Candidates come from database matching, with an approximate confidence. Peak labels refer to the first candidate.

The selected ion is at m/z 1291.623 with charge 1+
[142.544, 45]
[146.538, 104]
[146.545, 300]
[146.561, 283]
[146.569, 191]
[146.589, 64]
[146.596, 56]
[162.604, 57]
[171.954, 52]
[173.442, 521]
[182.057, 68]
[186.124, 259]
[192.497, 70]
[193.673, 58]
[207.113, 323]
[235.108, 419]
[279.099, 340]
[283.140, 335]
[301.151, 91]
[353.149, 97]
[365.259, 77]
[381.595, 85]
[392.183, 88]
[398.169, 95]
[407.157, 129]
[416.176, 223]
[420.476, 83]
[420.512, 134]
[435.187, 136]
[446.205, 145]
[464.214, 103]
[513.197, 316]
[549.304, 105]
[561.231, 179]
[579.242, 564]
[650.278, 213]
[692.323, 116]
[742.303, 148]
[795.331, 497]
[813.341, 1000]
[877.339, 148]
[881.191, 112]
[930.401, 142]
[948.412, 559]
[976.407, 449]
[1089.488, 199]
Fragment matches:
| m/z | ion |
|---|---|
| 813.34 | b7 |
| 948.41 | a8 |
| 795.33 | b7-H2O |
| 976.41 | b8 |
| 235.11 | b2 |
| 207.11 | a2 |
| 513.20 | b4 |
| 416.18 | DGKD internal |
| 1089.49 | b9 |
| 407.16 | AYDG internal |
| 464.21 | YDGK internal |
| 398.17 | b3 |
| 301.15 | DGK internal |
| 392.18 | DYI internal |
Sequences that fit: {"YAYDGKDYIAL": 0.75, "YAYDGKDYLAL": 0.25}
The I/L forms fit the peaks equally well.

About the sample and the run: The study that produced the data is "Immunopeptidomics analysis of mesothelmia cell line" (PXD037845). The material is from Homo sapiens. A protease was not used on the sample before the peptides were measured. Note that the instrument was Orbitrap Fusion.